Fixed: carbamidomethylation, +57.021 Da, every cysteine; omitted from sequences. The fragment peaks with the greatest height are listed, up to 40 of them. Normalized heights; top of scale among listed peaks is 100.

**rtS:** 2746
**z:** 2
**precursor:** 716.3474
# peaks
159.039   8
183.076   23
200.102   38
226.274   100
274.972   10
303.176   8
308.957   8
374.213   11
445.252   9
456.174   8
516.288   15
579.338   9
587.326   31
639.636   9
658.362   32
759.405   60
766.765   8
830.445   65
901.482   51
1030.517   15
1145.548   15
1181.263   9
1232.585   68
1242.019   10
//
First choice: AQSDEAATAAAAAAGR (prob. 0.99)
Modifications: none; Molecular formula: C56H94N20O24; Intensity explained: 71%; Bond coverage: 12 of 15; Organism: Chlamydomonas reinhardtii; Observed mass: 1430.680 Da
Assigned peaks:
- 1232.585: y_14
- 830.445: y_10
- 759.405: y_9
- 901.482: y_11
- 200.102: b_2
- 658.362: y_8
- 587.326: y_7
- 183.076: b_2-NH3
- 1145.548: y_13
- 1030.517: y_12
- 516.288: y_6
- 374.213: y_4
- 445.252: y_5
- 303.176: y_3

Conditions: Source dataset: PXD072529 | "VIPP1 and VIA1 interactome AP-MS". Organisms in this study: Synechocystis sp. PCC 6803 and Chlamydomonas reinhardtii. Experimental condition: extract: co-immunoprecipitation eluate, in-gel trypsin digest. Enzymatic digestion was performed using trypsin. Method used for fragmentation: HCD.